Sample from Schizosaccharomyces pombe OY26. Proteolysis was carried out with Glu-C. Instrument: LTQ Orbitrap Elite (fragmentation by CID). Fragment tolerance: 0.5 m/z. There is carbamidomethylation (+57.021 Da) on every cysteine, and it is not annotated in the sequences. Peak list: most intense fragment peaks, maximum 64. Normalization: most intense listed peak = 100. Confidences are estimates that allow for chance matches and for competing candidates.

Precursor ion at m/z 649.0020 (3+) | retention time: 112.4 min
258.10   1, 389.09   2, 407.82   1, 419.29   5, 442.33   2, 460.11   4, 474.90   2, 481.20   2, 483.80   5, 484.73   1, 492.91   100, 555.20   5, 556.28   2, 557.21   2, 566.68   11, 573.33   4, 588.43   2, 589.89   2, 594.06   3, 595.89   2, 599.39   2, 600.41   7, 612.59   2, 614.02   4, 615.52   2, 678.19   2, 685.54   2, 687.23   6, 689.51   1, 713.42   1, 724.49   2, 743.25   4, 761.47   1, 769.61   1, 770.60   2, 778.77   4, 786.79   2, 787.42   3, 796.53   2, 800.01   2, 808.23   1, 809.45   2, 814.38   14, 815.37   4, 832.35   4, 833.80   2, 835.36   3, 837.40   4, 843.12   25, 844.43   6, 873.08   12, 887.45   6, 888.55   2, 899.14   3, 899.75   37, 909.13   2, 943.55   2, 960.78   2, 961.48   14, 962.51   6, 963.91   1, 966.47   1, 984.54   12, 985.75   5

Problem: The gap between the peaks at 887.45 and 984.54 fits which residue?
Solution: Observed 97.09, residue mass 97.05, matched to proline (P).

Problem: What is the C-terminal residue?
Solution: Glutamate, E.

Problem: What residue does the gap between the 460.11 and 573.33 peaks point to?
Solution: The residue mass of leucine or isoleucine (L/I) is 113.08, which matches the gap of 113.22.

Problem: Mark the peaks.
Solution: 460.11 is b5, 481.20 is b9(2+), 483.80 is y9-H2O(2+), 492.91 is y9(2+), 555.20 is b6-H2O, 556.28 is b6-H2O 13C, 566.68 is y10(2+), 573.33 is b6, 588.43 is y5, 814.38 is b8, 815.37 is b8 13C, 843.12 is b16(2+), 844.43 is y15(2+), 873.08 is y16(2+), 887.45 is y8, 888.55 is y8 13C, 899.75 is b17(2+), 961.48 is b9, 962.51 is b9 13C, 984.54 is y9

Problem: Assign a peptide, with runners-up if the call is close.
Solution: [Acetyl]-SAGDSIQLFPPTTKQAIE
Est. probability: 0.99

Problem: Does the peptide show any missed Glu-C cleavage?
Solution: None present.

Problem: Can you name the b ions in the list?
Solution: b5, b6, b8, b9, b16 and b17.